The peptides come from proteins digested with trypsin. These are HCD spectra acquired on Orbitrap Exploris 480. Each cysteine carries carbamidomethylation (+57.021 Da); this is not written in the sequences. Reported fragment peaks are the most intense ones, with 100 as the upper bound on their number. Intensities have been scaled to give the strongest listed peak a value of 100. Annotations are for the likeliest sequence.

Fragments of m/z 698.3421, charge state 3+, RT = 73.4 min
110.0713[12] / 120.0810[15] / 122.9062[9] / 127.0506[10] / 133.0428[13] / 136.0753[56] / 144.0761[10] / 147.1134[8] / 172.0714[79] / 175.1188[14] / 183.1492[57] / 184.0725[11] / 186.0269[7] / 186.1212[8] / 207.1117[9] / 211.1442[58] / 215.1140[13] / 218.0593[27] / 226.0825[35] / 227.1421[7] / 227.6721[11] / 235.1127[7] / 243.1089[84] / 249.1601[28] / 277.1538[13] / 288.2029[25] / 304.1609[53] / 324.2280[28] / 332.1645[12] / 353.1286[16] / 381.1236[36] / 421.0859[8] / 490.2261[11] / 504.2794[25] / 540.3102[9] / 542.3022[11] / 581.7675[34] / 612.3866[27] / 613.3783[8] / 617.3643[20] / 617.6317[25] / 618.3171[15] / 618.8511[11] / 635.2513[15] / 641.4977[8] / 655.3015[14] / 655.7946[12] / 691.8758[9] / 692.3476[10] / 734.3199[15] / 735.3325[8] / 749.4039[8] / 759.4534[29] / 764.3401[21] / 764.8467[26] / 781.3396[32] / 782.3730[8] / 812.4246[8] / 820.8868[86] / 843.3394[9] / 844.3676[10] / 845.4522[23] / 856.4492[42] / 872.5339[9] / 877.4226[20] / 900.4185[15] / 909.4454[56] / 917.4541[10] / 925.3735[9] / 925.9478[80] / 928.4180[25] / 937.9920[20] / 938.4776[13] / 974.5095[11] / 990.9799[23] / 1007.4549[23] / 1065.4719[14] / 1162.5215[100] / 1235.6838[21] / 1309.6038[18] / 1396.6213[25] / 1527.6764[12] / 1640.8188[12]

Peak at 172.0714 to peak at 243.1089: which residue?
The gap equals 71.0375 and corresponds to alanine (A), which has a residue mass of 71.0371.

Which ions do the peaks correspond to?
immonium H: 110.07
immonium F: 120.08
immonium Y: 136.08
a2: 144.08
b2: 172.07
y1: 175.12
internal PI-CO: 183.15
internal PI: 211.14
a3: 215.11
b3-NH3: 226.08
b3: 243.11
y2: 304.16
internal PII: 324.23
internal IMS: 332.16
y4: 490.23
internal PIIMS: 542.30
y9++: 581.77
y15+++: 617.63
y10++: 655.30
y12++: 764.34
y12++ iso1: 764.85
y6: 781.34
y13++: 820.89
y14++: 877.42
y15++: 925.95
y7: 928.42
y8: 1065.47
y9: 1162.52
y10: 1309.60
y11: 1396.62
y12: 1527.68

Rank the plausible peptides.
NGAPIIMSFPHFYQADER - good, 90%